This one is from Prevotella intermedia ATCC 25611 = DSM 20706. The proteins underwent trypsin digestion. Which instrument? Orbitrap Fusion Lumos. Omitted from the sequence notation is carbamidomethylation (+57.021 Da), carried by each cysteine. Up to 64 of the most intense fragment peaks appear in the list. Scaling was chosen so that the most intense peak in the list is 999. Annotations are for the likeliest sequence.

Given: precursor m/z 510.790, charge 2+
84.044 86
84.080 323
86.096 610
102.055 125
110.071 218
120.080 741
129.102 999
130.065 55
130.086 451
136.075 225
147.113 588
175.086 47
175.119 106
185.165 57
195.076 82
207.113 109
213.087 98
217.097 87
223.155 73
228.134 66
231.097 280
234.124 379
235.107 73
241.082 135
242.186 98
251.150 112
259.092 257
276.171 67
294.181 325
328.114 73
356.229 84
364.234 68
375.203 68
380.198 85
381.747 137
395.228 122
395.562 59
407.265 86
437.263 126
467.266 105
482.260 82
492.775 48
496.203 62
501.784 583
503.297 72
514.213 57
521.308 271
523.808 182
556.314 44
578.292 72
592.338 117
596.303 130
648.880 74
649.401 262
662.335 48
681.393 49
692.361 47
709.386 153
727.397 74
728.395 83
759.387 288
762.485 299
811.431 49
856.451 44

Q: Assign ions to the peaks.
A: y1 (147.113); y2 (294.181); y3 (407.265); y4 (521.308); y5 (649.401); y6 (762.485); y6^2+ (381.747); b2 (259.092); b6 (727.397); y1-18 (129.102); y1-17 (130.086); y2-18 (276.171); y4-18 (503.297); y7-18^2+ (437.263); b2-18 (241.082); b4-18 (482.260); b5-18 (596.303); b6-18 (709.386); b7-18 (856.451); a1 (102.055); a2 (231.097); precursor-18^2+ (501.784); internal-NL (228.134); internal-LK (242.186); internal-LKN (356.229); internal-NLF (375.203); imm(E-18) (84.044); imm(K-17) (84.080); imm(L/I) (86.096); imm(F) (120.080)

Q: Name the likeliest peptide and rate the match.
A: EELKNLFK
Confidence: near certain, 99%
Other candidates: none close

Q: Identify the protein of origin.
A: Small ribosomal subunit protein uS3 (rpsC, A0A1P8JJP2), residues 88 to 95; it is shared, with other genes numbering 1.